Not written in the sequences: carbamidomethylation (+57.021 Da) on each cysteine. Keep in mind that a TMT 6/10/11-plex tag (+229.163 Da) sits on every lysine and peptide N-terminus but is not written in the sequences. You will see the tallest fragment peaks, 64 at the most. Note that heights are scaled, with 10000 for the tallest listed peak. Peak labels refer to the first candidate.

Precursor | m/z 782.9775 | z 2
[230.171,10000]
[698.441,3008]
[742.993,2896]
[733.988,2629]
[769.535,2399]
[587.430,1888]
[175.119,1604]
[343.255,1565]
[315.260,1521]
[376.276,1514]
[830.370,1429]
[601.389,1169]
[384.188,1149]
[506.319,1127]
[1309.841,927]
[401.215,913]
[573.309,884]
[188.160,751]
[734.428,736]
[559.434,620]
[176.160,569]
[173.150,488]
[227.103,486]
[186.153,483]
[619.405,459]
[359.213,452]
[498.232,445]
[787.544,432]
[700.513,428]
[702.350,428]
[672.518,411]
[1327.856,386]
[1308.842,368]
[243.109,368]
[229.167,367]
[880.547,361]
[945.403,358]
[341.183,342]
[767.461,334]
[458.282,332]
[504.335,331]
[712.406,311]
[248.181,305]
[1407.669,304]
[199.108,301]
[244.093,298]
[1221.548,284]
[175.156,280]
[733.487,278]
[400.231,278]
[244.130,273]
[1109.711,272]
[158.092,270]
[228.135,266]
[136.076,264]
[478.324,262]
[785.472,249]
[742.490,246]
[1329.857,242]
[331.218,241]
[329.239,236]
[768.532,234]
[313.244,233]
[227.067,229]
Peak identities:
ion	m/z
y1 +K	376.276
y2 +Q	504.335
y3 +P	601.389
y4 +P	698.441
b1 +K	587.430
b2 +L	700.513
y5-H3PO4	767.461
y6-H3PO4	880.547
b3-H3PO4	769.535
a1	559.434
a2	672.518
precursor-H3PO4++	733.988
intact tag	230.171
Proposed sequence: KLS[Phospho]PPQK (confidence 99%)
Mods: phosphorylation on S3 | Formula: C60[13C]12H125N13[15N]3O19P | Calculated mass: 1563.9358 Da | Intensity explained: 47% | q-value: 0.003 | Species: Mus musculus

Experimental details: The origin of the sample is Mus musculus. Recorded for this sample: material: cultured cortical neurons; time: 14-15 days in vitro; medium: Basal Medium Eagle with B-27, FBS, glucose, L-glutamine; extract: phosphopeptide enrichment; mixed conditions: control vector (channels 126-128C) and Slk knockdown shRNA (channels 129N-131). The proteins had been digested by trypsin. Acquisition details: instrument Q Exactive, fragmentation HCD.